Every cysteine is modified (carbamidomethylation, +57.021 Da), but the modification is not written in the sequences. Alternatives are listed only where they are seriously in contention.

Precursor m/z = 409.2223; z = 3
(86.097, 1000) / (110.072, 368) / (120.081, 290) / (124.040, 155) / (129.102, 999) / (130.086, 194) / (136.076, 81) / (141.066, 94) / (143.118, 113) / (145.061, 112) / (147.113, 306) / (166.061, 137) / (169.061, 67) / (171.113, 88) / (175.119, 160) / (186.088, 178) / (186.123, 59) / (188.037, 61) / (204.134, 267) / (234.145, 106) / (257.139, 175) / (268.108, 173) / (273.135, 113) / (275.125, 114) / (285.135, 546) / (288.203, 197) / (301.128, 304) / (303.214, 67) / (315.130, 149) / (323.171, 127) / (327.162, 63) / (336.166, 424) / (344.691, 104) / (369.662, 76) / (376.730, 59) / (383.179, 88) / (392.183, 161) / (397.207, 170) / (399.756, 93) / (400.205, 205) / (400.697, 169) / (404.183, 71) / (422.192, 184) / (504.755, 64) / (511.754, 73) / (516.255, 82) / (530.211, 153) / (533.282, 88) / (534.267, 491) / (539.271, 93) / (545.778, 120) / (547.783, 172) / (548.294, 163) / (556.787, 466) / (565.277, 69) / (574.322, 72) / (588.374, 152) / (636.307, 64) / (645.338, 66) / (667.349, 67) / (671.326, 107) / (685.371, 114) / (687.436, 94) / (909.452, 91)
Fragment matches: Imm-L/I 86.097 | y1-H2O+ 129.102 | y10++ 556.787 | Imm-H 110.072 | y1+ 147.113 | y2+ 204.134 | y1-NH3+ 130.086 | y10-H2O++ 547.783 | GQE internal 315.130 | a2+ 143.118 | b2+ 171.113 | y6-H2O+ 667.349 | y2-H2O+ 186.123
Candidate: IGQEIHTKDGK
Certainty: confident
Modified residues: none | Formula: C52H88N16O18 | Theoretical neutral mass: 1224.6463 Da | Precursor mass error: -1.0 ppm | Bonds covered: 4 of 10 | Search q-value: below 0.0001 | Measured neutral mass: 1224.645 Da

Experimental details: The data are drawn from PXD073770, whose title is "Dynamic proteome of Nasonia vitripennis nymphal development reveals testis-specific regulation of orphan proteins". Origin (species): Nasonia vitripennis. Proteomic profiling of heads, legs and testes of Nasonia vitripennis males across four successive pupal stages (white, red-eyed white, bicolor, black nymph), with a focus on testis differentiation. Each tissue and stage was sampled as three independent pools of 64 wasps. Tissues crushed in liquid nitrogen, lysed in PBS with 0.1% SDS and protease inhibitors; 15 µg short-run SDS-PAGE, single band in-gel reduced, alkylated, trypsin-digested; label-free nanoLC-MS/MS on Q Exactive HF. Proteins were subjected to digestion with trypsin. These spectra were measured on Q Exactive HF.